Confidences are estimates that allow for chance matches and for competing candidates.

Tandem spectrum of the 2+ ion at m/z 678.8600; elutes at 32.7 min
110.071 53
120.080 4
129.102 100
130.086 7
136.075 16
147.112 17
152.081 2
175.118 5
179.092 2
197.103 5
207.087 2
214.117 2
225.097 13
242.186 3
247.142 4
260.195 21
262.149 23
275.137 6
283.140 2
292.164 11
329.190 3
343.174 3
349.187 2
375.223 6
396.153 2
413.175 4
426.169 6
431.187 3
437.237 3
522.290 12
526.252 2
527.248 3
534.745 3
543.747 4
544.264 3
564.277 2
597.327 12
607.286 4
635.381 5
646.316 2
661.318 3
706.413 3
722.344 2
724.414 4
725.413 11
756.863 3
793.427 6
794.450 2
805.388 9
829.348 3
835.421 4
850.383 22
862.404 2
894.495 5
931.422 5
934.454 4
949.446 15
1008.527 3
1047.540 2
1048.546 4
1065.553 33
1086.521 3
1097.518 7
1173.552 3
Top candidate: YKGNTSAIFDLK, 99%
Chemical formula: C62H97N15O19
Matched intensity: 53%
Residues whose order the peaks leave open: none
Annotated peaks:
110.071 53 ?
120.080 4 imm. F
129.102 100 y(1)-H2O
130.086 7 y(1)-NH3
136.075 16 imm. Y
147.112 17 y(1)
152.081 2 ?
175.118 5 ?
179.092 2 ?
197.103 5 ?
207.087 2 ?
214.117 2 ?
225.097 13 ?
242.186 3 y(2)-H2O
247.142 4 ?
260.195 21 y(2)
262.149 23 ?
275.137 6 b(2)-NH3
283.140 2 ?
292.164 11 b(2)
329.190 3 ?
343.174 3 ?
349.187 2 b(3)
375.223 6 y(3)
396.153 2 ?
413.175 4 ?
426.169 6 ?
431.187 3 ?
437.237 3 ?
522.290 12 y(4)
526.252 2 ?
527.248 3 ?
534.745 3 ?
543.747 4 ?
544.264 3 ?
564.277 2 b(5)
597.327 12 y(11) 2+
607.286 4 ?
635.381 5 y(5)
646.316 2 ?
661.318 3 ?
706.413 3 y(6)
722.344 2 b(7)
724.414 4 ?
725.413 11 ?
756.863 3 ?
793.427 6 ?
794.450 2 ?
805.388 9 ?
829.348 3 ?
835.421 4 b(8)
850.383 22 ?
862.404 2 ?
894.495 5 y(8)
931.422 5 ?
934.454 4 ?
949.446 15 ?
1008.527 3 y(9)
1047.540 2 y(10)-H2O
1048.546 4 ?
1065.553 33 y(10)
1086.521 3 ?
1097.518 7 b(10)
1173.552 3 ?
Likely interfering peptide: HSSNPPLESHVGWVMDSR/3 at m/z 678.98, with 175.118: y(1), 225.097: b(2), 262.149: y(2), 426.169: b(4), 607.286: y(5), 850.383: y(7), 862.404: b(8), 949.446: y(8)

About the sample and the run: Protease: trypsin. Fragment spectra were generated by HCD and measured on Orbitrap Exploris 480.